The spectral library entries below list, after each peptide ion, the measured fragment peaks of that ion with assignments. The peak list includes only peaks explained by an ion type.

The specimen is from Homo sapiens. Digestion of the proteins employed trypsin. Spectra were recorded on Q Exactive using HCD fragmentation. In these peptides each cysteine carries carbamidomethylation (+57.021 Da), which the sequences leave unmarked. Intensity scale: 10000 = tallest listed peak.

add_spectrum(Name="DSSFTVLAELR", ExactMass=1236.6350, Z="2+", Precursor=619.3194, mz_values=np.array([102.055,120.080,173.127,175.070,175.117,183.112,185.054,201.122,203.064,207.111,213.158,215.137,235.105,243.131,249.121,272.085,288.200,290.095,318.141,336.151,419.150,488.278,509.285,520.200,538.209,601.360,610.309,700.428,801.474,948.538,1035.581]), intensity_values=np.array([652,10000,665,2115,1144,343,849,1048,2588,1294,285,693,1122,338,947,4170,2498,864,331,584,290,4380,1251,1153,889,8706,242,5762,9058,2837,1851]), ann=["imm E","imm F","int TV-28","a2","y1","int TV-18","b2-18","int TV","b2","int SF-28","int VL","int EL-28","int SF","int EL","int FT","b3-18","y2","b3","int SFT-18","int SFT","b4-18","y4","y9-18(2+)","b5-18","b5","y5","precursor-18(2+)","y6","y7","y8","y9"])
Est. probability: 99%